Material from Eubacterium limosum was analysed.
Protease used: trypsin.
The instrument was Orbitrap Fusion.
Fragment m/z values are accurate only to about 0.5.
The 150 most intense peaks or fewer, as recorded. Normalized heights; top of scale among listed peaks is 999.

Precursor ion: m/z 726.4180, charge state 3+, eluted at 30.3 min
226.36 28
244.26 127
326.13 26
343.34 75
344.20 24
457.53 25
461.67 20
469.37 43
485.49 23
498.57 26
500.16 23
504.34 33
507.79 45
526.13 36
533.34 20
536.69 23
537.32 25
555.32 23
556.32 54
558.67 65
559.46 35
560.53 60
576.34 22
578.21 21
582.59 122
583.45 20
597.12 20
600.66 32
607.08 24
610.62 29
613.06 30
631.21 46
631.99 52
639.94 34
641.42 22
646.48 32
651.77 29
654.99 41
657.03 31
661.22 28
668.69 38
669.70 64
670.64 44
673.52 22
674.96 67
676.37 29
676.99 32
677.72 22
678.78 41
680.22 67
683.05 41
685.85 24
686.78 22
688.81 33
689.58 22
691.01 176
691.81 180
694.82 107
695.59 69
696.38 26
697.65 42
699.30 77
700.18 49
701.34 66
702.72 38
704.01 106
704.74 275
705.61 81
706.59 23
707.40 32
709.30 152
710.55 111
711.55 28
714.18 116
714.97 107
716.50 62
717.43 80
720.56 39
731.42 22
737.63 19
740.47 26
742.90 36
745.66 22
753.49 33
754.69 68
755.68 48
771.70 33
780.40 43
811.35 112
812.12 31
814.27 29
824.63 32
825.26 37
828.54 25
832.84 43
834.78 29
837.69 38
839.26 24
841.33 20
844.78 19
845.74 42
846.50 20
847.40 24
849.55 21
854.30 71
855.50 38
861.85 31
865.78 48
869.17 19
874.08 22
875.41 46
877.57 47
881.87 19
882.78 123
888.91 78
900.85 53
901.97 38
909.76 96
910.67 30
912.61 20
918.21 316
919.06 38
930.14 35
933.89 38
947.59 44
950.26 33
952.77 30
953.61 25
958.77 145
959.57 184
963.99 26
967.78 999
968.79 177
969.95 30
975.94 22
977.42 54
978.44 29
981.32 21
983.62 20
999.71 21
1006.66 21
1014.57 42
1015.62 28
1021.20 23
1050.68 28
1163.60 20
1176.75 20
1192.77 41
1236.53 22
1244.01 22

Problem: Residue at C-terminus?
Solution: Lysine [K].

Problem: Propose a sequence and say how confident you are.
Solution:
1. RLLNQAQLLLDQTNAAAVPK (confidence 99%)

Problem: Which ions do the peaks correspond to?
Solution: 244.26 = y2 | 556.32 = y6 | 582.59 = b10++ | 694.82 = b12-H2O++ | 704.01 = b12++ | 811.35 = b14++ | 882.78 = b16++ | 918.21 = b17++ | 958.77 = b18-H2O++ | 967.78 = b18++ | 1014.57 = y10 | 1015.62 = y10 isotope | 1050.68 = b9

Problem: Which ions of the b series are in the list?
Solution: b9, b10, b12, b14, b16, b17 and b18.